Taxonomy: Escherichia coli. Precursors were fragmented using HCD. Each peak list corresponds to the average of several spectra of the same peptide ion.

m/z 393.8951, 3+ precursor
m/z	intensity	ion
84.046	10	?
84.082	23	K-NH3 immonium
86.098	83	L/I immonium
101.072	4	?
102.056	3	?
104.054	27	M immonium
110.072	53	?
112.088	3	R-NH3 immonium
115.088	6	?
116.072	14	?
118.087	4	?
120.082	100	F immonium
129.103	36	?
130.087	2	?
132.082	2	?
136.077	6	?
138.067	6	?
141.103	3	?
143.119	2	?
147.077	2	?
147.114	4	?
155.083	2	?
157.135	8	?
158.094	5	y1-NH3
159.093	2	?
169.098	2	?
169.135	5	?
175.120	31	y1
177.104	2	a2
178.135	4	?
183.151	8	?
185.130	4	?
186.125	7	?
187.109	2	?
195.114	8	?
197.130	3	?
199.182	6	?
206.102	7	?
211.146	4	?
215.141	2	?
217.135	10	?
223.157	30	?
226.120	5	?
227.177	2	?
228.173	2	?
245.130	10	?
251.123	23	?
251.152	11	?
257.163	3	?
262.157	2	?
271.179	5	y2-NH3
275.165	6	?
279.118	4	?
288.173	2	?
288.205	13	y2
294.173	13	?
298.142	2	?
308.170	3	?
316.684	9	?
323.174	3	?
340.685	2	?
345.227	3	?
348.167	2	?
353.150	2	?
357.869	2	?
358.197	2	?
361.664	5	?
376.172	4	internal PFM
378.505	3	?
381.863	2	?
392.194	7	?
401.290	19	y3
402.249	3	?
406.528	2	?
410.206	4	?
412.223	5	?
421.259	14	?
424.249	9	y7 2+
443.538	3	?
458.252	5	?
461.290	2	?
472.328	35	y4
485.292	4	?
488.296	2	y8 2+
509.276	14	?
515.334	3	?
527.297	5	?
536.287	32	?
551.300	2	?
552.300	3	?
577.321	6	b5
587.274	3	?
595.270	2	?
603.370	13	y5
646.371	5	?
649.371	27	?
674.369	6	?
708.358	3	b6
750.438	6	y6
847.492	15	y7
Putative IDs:
1) FGKPFMALIR, probability 0.99
PTMs: none; Chemical formula: C57H90N14O11S; Protein: ATP-dependent DNA helicase RecQ (recQ, P15043); Residues: 591-600